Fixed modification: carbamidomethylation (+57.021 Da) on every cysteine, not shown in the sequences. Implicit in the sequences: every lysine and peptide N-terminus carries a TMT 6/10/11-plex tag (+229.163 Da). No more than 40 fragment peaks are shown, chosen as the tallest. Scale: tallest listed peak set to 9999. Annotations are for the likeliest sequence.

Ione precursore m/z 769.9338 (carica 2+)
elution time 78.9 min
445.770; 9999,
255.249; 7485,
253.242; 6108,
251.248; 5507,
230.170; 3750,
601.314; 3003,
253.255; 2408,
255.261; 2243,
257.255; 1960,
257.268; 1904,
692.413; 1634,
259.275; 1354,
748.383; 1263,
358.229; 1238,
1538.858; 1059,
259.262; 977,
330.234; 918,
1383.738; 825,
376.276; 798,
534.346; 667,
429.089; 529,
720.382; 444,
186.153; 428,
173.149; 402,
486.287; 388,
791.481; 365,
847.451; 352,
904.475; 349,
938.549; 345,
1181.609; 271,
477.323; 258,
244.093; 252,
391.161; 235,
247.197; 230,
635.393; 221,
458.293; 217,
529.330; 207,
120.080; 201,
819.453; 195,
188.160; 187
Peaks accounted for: {"376.28": "y1 +K", "477.32": "y2 +T", "534.35": "y3 +G", "635.39": "y4 +T", "692.41": "y5 +G", "791.48": "y6 +V", "938.55": "y7 +F", "358.23": "b1 +Q", "486.29": "b2 +Q", "601.31": "b3 +D", "748.38": "b4 +F", "847.45": "b5 +V", "904.48": "b6 +G", "330.23": "a1", "458.29": "a2", "819.45": "a5", "1538.86": "p", "120.08": "immonium F", "230.17": "tag ion"}
Sequence: QQDFVGTGTK
ID confidence: 0.99
Elemental formula: C62[13C]8H113N15[15N]2O21
Calculated monoisotopic mass: 1537.8506 Da
Explained intensity: 28%
Bond coverage: 9 of 9
From protein: Fibrinogen alpha chain-like (A0A3Q2DFV0)
Precursor neutral mass: 1537.853 Da
Order not shown by the fragments: none

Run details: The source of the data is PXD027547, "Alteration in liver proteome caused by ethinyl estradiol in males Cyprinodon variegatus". Material from Cyprinodon variegatus was analysed. Sample details: run type: fraction series; material: liver; sex: male; TMT mix: 5 ethinyl estradiol 100 ng/L pools and 5 solvent control (DMSO) pools; time: 7 days exposure. Peptides were generated by digestion with trypsin. Instrument for these spectra: LTQ Orbitrap Elite.